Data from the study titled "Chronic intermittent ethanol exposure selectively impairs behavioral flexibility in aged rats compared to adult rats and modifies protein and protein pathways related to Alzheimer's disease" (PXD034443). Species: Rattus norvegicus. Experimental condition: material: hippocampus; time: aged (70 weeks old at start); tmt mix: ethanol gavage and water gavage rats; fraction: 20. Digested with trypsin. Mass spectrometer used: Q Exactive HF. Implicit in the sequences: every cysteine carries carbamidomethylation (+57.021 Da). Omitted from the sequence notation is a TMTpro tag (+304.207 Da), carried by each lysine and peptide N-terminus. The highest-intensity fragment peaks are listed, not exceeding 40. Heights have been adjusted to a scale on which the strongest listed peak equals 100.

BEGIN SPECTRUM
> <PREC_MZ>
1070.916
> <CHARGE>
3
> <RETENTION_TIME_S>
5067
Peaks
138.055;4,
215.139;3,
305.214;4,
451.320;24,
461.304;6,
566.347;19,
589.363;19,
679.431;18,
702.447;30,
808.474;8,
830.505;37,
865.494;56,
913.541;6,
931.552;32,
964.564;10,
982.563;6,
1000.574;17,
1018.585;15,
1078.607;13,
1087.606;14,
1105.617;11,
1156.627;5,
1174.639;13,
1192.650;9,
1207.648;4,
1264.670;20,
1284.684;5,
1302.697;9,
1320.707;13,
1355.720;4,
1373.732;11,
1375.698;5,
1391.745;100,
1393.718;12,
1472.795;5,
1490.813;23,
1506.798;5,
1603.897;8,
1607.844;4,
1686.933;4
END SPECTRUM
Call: GVQIQTSSSQAVLTLEGENVGELDK [0.99]
PTMs: only the fixed ones | Calculated monoisotopic mass: 3209.7276 Da | Matched intensity: 95% | Species: Rattus norvegicus | Residues whose order the peaks leave open: G1-V2
Peak labels: 451.320 [y1] | 566.347 [y2] | 679.431 [y3] | 808.474 [y4] | 865.494 [y5] | 964.564 [y6] | 1078.607 [y7] | 1207.648 [y8] | 1264.670 [y9] | 1393.718 [y10] | 1506.798 [y11] | 1607.844 [y12] | 461.304 [b2] | 589.363 [b3] | 702.447 [b4] | 830.505 [b5] | 931.552 [b6] | 1018.585 [b7] | 1105.617 [b8] | 1192.650 [b9] | 1320.707 [b10] | 1391.745 [b11] | 1490.813 [b12] | 1603.897 [b13] | 913.541 [b6-H2O] | 1000.574 [b7-H2O] | 1087.606 [b8-H2O] | 1174.639 [b9-H2O] | 1302.697 [b10-H2O] | 1373.732 [b11-H2O] | 1472.795 [b12-H2O] | 1686.933 [b14-H2O] | 215.139 [internal LT] | 305.214 [whole tag]